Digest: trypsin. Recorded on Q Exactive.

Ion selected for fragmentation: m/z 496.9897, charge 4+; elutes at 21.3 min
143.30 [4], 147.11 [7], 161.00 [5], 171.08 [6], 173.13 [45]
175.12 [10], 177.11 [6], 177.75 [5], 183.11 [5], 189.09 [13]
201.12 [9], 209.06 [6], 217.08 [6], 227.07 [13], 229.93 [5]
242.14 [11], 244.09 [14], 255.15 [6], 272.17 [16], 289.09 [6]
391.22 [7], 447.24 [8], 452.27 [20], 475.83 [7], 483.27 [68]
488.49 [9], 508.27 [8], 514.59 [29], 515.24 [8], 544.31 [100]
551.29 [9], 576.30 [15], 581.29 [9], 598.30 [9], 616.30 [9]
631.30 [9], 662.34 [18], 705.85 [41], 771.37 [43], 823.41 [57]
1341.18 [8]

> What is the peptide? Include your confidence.
- DQTVMSEDKKPQDPNPR | 99%

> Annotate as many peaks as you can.
| m/z | ion |
|---|---|
| 483.27 | y4 |
| 823.41 | y7 |
| 173.13 | int. TV-CO |
| 771.37 | y13++ |
| 705.85 | y12++ |
| 514.59 | y13+++ |
| 662.34 | y11++ |
| 272.17 | y2 |
| 244.09 | b2 |
| 227.07 | b2-NH3 |
| 189.09 | int. SE-CO |
| 242.14 | y4++ |
| 175.12 | y1 |
| 598.30 | y5 |
| 201.12 | int. TV |
| 581.29 | y15+++ |
| 217.08 | int. SE |
| 255.15 | y2-NH3 |
| 183.11 | int. TV-H2O |

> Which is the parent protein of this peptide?
tRNA (adenine(58)-N(1))-methyltransferase non-catalytic subunit TRM6 (AXX17_At2g43340, A0A178VXI6), residues 6 to 22; the same sequence is also encoded elsewhere (other genes: 2).

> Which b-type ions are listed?
b2.

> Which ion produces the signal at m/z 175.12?
Assignment for m/z 175.12: y1, i.e. the last residue (R), charge 1+.